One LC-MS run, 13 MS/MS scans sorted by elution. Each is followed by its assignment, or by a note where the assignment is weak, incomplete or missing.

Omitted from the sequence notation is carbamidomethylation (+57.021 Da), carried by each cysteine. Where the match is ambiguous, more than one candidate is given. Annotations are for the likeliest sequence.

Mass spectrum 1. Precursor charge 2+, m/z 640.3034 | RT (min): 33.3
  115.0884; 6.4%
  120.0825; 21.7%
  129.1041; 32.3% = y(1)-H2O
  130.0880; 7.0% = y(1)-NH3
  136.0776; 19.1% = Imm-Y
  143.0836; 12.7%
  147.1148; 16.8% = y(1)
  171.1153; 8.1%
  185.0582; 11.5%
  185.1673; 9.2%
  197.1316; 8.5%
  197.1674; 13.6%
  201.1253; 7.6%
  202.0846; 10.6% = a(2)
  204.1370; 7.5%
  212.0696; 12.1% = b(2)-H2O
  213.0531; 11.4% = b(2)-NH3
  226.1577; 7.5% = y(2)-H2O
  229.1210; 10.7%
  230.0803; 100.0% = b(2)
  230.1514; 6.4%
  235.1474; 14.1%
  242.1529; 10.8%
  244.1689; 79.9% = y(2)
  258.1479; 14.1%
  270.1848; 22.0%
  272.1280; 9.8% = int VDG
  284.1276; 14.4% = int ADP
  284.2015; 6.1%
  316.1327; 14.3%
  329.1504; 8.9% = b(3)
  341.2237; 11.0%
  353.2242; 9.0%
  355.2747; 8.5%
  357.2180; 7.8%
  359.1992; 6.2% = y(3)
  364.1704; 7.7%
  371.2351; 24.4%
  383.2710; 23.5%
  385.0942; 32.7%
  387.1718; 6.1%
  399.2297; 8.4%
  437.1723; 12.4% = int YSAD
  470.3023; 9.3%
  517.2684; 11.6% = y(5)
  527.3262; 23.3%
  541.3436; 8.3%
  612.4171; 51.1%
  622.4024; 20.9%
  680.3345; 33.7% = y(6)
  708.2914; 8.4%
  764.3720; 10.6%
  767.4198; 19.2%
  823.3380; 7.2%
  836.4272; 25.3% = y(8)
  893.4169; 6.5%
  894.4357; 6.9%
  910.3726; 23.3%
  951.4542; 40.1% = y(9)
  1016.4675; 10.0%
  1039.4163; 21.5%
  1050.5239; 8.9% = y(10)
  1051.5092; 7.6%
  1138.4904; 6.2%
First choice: N[Deamidated]NVDGVYSADPK (about even, 50%) or NN[Deamidated]VDGVYSADPK (about even, 50%)
The doubt is over which residue is modified.

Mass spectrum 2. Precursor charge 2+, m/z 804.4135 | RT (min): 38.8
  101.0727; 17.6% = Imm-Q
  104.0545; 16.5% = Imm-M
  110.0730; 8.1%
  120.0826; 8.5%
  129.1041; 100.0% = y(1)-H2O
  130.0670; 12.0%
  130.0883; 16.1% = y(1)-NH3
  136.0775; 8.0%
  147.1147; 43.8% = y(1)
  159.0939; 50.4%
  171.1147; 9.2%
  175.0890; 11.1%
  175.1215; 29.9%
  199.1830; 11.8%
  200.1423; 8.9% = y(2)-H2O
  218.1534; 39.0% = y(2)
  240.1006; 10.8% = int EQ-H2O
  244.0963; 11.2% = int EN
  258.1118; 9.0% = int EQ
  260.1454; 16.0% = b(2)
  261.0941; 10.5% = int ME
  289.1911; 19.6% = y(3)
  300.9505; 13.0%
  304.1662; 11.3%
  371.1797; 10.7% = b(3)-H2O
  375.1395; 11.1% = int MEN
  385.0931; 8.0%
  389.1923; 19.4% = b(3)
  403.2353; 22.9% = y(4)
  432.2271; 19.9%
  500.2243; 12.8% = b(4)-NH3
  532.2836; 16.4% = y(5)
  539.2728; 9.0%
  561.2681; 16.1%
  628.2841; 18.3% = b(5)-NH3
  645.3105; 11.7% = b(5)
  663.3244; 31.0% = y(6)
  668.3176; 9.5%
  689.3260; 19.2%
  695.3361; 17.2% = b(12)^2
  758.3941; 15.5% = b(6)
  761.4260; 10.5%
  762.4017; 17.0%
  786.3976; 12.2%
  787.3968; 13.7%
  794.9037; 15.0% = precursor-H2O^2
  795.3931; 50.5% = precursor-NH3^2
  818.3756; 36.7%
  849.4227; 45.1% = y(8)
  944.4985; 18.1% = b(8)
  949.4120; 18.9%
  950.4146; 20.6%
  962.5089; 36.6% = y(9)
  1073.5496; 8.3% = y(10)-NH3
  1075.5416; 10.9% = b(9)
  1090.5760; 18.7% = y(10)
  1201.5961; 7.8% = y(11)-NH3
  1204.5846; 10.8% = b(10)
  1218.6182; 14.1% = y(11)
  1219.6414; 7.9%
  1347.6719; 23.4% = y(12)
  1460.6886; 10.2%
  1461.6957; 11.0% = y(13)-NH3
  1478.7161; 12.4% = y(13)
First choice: KMEQQLSVMENAAK isolated at M+1 (almost certain, 99%)
Mods: none
Molecular formula: C66H115N19O23S2
Bonds covered: 12 of 13
Protein: L-serine dehydratase (sdaAA, A0AAW9K9X0)

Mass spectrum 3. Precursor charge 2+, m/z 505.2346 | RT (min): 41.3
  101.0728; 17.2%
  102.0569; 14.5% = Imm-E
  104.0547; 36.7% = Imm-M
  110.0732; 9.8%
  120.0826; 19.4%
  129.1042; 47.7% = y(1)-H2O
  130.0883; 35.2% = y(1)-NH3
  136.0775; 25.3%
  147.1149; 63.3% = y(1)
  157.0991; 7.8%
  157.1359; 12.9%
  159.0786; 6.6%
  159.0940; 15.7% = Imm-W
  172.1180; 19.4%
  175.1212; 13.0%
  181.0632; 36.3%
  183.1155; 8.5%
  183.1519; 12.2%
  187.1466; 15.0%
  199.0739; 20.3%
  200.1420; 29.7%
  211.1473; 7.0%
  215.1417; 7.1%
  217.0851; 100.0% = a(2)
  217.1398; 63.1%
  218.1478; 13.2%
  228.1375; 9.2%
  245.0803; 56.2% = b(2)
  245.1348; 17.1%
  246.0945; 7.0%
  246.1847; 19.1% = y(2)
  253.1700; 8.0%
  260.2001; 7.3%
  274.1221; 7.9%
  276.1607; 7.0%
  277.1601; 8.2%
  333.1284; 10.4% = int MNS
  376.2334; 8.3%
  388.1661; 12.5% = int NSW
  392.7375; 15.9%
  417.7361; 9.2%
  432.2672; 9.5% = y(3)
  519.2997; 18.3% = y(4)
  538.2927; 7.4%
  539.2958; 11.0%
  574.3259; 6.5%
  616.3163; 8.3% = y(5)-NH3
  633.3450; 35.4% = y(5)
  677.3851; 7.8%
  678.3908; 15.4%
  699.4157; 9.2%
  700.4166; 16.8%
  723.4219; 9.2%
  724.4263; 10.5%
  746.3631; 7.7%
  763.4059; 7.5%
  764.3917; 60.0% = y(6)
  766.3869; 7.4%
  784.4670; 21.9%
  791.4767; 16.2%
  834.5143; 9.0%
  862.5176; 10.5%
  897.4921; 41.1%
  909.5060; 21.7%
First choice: DEMNSWVK isolated at M+1 (almost certain, 99%)
Mods: none
Molecular formula: C43H65N11O15S
Bonds covered: 6 of 7
Protein: asparagine synthase (glutamine-hydrolyzing) (asnB, A0AAW9JPU1)

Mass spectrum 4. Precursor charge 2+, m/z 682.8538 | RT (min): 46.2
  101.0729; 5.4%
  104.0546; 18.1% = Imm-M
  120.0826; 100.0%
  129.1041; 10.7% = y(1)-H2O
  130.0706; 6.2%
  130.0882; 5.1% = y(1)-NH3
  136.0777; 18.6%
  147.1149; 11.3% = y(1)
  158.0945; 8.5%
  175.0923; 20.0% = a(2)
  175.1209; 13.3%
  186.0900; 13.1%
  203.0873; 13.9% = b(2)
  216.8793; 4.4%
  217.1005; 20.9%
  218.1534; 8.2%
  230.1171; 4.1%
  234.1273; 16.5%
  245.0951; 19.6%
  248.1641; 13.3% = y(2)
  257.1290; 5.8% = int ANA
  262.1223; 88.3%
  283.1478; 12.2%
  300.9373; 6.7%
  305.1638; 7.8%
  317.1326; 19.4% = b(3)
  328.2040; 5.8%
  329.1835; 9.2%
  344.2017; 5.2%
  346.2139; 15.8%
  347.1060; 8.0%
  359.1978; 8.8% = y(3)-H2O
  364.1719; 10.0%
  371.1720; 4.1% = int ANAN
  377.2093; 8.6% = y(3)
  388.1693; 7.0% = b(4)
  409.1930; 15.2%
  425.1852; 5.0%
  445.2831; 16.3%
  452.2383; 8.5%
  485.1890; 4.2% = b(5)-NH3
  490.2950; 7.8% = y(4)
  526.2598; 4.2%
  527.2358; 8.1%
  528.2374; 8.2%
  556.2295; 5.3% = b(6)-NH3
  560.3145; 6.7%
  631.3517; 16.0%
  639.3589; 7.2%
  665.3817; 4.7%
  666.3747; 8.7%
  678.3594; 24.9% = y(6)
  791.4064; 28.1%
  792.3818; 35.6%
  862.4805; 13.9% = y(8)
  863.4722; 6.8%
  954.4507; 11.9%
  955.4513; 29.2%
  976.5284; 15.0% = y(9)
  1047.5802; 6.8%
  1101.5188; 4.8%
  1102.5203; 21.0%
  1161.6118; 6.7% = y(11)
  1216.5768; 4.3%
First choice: MANANALGMIETK isolated at M+1 (almost certain, 99%)
Mods: none
Molecular formula: C56H98N16O19S2
Bonds covered: 9 of 12
Protein: BMC domain-containing protein (RAK27_04080, A0AAW9K0D6)

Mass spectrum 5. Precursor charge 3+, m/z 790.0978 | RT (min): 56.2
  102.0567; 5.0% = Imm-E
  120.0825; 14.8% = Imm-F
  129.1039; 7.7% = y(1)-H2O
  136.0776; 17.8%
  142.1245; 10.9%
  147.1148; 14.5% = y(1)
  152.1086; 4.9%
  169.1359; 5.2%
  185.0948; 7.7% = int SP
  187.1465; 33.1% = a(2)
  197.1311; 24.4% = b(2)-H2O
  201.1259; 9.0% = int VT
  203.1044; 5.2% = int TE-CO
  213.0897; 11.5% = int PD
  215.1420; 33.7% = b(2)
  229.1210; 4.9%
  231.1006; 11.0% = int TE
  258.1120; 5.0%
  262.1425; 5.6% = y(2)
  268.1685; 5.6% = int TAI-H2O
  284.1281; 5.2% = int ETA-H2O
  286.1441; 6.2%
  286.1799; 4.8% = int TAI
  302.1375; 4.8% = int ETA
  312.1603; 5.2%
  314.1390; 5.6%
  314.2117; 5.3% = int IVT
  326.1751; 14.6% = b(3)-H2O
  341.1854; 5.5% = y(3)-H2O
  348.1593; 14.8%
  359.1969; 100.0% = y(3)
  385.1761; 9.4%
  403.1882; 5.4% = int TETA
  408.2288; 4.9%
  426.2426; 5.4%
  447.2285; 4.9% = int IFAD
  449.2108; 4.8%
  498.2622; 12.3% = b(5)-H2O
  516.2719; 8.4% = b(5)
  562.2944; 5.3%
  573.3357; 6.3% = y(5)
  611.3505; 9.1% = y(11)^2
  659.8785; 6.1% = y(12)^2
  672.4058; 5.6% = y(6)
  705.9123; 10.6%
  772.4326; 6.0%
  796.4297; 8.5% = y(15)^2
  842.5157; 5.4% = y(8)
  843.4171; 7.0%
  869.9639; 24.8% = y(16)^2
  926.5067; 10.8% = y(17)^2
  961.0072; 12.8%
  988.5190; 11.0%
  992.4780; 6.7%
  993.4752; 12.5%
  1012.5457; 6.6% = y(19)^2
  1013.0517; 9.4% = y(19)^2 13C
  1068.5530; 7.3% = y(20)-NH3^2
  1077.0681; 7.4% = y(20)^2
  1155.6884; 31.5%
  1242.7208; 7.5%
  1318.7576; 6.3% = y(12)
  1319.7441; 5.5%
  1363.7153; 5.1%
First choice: LTETAIFADSPHELGIVTIPDK isolated at M+1 (almost certain, 99%)
Mods: none
Molecular formula: C107H171N25O35
Bonds covered: 13 of 21
Protein: Topological determinant of cell division (RAK27_08890, A0AAW9K690)

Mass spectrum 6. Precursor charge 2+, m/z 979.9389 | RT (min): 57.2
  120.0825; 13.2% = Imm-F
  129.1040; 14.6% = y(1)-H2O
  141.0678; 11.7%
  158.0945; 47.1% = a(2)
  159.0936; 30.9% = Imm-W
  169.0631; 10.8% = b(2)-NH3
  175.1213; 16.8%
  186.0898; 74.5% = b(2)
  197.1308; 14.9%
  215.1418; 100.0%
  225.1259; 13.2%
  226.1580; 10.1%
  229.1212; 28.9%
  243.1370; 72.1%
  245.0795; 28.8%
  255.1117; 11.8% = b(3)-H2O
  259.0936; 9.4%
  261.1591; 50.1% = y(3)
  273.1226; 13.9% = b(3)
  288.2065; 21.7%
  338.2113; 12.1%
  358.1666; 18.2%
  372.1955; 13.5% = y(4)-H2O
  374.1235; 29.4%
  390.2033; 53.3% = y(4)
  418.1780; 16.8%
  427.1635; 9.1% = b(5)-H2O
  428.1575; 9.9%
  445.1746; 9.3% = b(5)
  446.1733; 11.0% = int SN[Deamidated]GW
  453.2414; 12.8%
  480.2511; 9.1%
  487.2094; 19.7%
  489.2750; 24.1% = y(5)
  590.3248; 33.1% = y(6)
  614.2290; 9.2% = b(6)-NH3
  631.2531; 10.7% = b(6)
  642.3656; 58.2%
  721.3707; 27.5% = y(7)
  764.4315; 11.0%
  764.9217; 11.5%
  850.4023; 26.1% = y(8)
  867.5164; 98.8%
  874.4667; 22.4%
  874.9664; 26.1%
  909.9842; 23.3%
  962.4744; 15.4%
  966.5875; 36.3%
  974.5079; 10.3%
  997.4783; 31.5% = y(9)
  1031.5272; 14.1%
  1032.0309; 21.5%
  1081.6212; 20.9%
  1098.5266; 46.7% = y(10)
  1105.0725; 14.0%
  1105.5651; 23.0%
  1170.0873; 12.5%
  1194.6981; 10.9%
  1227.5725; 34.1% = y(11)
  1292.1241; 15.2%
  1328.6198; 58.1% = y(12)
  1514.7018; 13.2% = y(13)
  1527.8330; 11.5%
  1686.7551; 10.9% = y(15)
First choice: NASN[Deamidated]GWTETFEMTVEGGK (almost certain, 98%)
Mods: deamidation on N4
Molecular formula: C83H123N21O32S
Bonds covered: 13 of 17
Protein: Extracellular electron transfer flavoprotein PplA (pplA, A0AAW9K6Z1)

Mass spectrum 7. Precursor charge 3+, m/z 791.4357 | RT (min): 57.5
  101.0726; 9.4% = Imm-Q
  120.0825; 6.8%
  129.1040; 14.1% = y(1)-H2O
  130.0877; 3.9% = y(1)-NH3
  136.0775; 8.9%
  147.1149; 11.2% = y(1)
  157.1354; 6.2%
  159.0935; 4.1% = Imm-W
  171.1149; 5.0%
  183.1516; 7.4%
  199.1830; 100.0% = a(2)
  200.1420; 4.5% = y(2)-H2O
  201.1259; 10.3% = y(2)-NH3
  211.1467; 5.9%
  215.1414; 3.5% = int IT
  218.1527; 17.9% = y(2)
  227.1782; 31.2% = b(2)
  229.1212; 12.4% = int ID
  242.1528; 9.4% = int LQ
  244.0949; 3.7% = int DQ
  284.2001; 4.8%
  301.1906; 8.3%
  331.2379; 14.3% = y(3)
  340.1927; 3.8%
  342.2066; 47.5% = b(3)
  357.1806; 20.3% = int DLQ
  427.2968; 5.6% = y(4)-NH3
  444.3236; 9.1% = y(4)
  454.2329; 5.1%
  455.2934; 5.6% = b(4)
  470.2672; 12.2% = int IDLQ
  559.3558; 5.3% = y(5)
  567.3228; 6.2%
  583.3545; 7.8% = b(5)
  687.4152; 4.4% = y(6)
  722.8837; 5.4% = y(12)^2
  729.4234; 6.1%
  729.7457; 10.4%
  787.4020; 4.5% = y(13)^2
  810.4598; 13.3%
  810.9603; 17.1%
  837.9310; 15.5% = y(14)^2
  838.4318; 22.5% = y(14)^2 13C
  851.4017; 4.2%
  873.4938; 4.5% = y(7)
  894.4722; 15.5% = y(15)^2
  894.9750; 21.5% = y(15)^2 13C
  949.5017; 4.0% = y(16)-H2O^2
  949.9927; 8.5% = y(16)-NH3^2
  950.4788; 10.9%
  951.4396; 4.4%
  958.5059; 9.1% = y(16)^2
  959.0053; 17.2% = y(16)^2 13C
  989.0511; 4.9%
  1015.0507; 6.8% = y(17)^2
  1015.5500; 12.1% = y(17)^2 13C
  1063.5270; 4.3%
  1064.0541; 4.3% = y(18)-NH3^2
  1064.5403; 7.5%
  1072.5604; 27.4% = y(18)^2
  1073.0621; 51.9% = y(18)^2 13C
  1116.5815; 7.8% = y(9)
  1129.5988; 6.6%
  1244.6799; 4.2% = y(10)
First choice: LIDLQITEAEKDQWQDIIAK isolated at M+2 (almost certain, 99%)
Mods: none
Molecular formula: C106H172N26O35
Bonds covered: 16 of 19
Protein: Glycoside hydrolase family 65 protein (RAK27_08015, A0AAW9JY94)

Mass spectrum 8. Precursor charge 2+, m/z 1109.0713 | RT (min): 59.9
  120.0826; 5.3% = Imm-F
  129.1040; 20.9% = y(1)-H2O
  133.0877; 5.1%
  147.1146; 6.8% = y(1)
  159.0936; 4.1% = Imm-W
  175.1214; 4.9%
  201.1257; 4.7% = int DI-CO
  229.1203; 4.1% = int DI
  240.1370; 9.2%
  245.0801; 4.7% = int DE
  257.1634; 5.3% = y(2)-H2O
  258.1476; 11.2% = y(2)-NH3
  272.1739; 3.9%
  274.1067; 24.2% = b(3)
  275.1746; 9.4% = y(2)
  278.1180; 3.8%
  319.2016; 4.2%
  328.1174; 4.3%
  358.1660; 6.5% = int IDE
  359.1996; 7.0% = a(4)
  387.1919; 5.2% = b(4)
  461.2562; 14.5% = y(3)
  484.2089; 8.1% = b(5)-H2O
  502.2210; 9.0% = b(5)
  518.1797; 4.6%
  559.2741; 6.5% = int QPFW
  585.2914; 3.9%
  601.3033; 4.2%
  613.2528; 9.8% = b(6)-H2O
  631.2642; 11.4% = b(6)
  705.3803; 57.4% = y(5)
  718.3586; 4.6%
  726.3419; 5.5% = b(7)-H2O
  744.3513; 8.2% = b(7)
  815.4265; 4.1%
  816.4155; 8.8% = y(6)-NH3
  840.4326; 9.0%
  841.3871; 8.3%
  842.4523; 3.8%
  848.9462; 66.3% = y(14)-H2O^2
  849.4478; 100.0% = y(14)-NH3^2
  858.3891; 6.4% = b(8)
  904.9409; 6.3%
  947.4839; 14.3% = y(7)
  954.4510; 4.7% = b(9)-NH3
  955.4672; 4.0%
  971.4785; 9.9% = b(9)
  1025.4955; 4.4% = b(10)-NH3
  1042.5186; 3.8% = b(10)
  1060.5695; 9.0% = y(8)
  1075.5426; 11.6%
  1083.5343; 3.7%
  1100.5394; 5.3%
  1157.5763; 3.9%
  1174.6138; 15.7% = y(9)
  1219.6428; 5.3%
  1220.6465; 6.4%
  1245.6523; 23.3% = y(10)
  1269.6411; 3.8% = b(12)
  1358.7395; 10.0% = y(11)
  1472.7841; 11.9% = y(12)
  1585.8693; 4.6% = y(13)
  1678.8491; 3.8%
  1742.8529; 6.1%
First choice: TGDIDELNLANLNQPFWQK isolated at M+1 (almost certain, 99%)
Mods: none
Molecular formula: C99H150N26O32
Bonds covered: 14 of 18
Protein: 3'-5' exonuclease DinG (dinG, A0AAW9K8G3)

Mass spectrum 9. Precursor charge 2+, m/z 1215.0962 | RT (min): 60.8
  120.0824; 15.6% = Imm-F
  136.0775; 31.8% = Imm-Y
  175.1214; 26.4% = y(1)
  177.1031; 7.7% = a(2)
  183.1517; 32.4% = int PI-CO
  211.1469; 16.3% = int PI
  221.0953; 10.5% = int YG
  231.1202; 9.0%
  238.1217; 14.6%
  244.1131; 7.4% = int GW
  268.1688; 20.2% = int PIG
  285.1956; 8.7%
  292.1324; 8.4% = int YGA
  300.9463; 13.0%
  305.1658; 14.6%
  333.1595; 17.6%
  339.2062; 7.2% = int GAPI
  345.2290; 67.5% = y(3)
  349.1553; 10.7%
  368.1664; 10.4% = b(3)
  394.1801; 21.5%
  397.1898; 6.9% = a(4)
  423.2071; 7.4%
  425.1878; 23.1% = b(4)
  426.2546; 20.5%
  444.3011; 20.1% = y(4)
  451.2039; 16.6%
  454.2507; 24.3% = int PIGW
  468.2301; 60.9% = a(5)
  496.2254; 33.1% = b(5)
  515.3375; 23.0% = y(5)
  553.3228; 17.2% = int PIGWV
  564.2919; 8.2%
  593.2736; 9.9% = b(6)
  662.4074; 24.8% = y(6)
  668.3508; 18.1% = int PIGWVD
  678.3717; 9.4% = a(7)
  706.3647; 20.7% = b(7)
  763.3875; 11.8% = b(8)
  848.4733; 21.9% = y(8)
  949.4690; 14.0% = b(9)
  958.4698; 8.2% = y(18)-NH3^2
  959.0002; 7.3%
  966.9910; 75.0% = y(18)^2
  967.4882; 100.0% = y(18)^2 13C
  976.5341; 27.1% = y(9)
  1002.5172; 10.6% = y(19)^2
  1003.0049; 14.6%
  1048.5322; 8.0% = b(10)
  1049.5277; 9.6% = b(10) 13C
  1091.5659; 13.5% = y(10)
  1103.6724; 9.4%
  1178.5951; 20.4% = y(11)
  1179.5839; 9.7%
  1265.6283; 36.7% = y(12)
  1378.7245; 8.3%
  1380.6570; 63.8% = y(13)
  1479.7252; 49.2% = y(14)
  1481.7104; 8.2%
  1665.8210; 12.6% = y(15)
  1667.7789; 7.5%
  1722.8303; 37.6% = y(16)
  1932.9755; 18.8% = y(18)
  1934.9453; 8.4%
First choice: GFYGAPIGWVDSSDQGEFAVGIR isolated at M+1 (almost certain, 99%)
Mods: none
Molecular formula: C111H158N28O34
Bonds covered: 18 of 22
Protein: isochorismate synthase (RAK27_10685, A0AAW9JWX6)

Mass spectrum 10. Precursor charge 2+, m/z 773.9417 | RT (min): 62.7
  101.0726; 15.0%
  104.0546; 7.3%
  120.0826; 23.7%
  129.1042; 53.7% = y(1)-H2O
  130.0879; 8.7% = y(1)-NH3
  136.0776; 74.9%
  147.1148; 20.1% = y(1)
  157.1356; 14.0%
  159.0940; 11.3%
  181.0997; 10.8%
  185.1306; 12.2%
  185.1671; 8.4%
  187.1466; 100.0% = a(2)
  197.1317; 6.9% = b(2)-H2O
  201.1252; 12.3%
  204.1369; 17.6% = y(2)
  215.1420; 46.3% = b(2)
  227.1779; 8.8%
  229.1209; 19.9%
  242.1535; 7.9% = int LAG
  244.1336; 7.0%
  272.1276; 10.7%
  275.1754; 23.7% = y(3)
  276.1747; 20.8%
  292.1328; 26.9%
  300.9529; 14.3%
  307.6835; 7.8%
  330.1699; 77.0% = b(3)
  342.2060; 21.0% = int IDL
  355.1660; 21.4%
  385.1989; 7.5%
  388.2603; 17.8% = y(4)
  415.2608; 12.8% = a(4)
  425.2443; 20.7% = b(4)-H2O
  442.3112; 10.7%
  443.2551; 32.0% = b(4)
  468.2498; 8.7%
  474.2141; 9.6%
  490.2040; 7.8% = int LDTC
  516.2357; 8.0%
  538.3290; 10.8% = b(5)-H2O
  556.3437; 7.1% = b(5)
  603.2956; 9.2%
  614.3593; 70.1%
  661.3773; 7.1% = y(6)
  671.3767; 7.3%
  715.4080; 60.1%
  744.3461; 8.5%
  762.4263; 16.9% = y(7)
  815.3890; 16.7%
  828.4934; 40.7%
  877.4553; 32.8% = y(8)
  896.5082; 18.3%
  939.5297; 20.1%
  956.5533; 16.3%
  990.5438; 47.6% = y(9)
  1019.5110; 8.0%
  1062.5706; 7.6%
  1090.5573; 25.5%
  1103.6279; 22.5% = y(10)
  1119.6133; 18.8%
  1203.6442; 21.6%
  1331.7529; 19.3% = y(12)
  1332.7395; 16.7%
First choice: TIDLLLDTCLLAGK isolated at M+1 (almost certain, 99%)
Mods: only the fixed ones
Molecular formula: C68H120N16O22S
Bonds covered: 11 of 13
Protein: Threonine/serine exporter family protein (RAK27_03475, A0AAW9JZW5)

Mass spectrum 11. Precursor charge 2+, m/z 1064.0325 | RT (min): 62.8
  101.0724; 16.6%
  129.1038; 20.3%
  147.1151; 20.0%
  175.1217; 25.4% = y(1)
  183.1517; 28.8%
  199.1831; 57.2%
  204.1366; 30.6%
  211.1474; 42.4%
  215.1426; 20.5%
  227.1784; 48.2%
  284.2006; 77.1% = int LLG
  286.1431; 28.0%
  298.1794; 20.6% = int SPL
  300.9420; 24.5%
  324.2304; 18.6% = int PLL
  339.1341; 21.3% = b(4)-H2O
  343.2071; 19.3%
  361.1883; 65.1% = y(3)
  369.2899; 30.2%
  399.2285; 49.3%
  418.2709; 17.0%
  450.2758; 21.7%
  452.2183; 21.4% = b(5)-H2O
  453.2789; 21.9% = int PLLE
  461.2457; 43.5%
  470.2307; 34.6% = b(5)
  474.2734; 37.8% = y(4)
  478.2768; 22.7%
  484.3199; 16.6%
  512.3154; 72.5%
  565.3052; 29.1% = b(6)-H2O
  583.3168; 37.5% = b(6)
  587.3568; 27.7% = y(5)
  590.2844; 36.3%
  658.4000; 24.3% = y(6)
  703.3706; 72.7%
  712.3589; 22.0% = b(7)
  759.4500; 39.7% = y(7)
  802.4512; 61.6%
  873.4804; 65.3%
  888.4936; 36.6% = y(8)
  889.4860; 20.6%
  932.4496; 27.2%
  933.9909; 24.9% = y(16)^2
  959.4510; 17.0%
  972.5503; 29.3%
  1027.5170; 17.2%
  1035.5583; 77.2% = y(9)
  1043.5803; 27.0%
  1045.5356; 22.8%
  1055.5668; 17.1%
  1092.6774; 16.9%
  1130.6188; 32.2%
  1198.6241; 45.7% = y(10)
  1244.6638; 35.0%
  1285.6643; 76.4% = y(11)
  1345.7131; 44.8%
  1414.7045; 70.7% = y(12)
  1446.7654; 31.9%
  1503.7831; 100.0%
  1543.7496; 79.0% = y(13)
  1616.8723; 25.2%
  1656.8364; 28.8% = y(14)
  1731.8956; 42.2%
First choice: GDSPLLEESYFETALLGER isolated at M+1 (almost certain, 99%)
Mods: none
Molecular formula: C94H144N22O34
Bonds covered: 14 of 18
Protein: Histidine phosphatase family protein (RAK27_16470, A0AAW9K045)

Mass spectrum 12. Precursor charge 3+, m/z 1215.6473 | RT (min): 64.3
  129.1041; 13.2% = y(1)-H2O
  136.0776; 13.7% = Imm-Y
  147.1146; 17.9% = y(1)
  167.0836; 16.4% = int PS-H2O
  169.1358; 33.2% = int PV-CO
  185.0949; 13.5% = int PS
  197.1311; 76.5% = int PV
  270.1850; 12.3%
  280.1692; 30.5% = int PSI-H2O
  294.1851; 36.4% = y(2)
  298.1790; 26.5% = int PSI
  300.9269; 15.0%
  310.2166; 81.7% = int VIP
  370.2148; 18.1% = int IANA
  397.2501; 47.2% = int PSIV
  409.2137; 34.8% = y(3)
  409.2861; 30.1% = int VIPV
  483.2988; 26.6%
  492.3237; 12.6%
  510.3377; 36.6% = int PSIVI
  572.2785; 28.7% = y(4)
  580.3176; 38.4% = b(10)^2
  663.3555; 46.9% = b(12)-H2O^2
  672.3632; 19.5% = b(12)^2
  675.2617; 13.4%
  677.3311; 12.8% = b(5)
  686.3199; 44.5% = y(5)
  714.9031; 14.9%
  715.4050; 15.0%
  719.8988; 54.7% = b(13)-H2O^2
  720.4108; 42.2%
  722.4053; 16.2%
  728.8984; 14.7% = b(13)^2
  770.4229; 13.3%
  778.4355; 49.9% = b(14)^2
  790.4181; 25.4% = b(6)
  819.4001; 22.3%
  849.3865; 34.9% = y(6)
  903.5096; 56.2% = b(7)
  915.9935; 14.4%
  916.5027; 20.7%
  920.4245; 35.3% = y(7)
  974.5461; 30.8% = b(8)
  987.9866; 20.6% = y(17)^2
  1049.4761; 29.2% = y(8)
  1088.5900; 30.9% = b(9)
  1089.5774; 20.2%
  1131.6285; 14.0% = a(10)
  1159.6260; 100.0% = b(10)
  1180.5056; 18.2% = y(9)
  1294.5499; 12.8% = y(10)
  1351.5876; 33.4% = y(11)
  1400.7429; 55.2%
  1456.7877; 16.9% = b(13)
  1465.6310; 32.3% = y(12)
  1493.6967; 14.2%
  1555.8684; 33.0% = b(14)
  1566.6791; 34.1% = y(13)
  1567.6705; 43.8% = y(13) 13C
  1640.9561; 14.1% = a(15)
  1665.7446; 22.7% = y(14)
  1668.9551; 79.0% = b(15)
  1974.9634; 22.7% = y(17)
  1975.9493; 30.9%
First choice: IDREYLIANAPSIVIPVIVTNGNMEAYNYDFK isolated at M+2 (almost certain, 99%)
Mods: none
Molecular formula: C166H256N40O50S
Bonds covered: 24 of 31
Protein: PTS glucose transporter subunit IIA (RAK27_14305, A0AAW9JSN9)

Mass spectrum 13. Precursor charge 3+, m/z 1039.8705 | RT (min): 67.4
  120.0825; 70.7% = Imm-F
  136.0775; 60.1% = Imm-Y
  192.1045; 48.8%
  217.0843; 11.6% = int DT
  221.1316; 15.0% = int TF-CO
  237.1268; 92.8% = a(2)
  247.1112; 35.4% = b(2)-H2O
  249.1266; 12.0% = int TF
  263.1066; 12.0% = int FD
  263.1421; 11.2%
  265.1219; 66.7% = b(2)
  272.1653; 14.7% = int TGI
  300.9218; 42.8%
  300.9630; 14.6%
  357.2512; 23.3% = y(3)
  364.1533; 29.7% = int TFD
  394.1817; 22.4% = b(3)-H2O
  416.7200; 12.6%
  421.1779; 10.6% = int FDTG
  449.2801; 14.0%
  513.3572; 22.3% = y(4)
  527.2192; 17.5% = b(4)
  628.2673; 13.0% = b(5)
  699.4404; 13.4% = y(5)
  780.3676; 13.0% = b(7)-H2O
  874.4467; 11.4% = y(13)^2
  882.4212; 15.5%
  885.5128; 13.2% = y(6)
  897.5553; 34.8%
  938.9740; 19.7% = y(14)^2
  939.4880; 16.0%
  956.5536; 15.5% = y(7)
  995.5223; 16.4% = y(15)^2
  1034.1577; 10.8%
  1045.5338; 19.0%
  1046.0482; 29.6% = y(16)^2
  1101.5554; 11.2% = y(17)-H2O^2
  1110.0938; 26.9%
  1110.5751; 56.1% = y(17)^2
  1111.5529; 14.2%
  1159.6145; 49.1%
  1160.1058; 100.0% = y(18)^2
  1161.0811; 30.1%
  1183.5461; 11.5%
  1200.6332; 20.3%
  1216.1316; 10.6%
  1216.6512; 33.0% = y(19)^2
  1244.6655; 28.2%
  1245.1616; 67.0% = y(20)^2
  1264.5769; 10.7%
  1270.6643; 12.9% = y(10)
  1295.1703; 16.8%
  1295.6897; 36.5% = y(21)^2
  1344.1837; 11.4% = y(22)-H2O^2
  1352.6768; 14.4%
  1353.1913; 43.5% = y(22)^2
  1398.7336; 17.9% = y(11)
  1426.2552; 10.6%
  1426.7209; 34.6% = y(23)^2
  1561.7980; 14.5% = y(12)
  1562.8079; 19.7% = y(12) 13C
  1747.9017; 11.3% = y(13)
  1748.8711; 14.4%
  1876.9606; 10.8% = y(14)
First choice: YTFDTGIVETIEWYQANEAWWRPLK isolated at M+1 (highly likely, 90%)
Mods: none
Molecular formula: C148H206N34O41
Bonds covered: 19 of 24
Protein: dTDP-glucose 4,6-dehydratase (rfbB, A0AAW9K6B7)

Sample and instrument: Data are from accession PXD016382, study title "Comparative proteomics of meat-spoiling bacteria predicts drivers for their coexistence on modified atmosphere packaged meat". Experimental condition: material: bacterial cells; medium: meat simulation medium; time: exponential growth phase. Protein cleavage by trypsin. MS instrument: Q Exactive HF-X | fragmentation: HCD.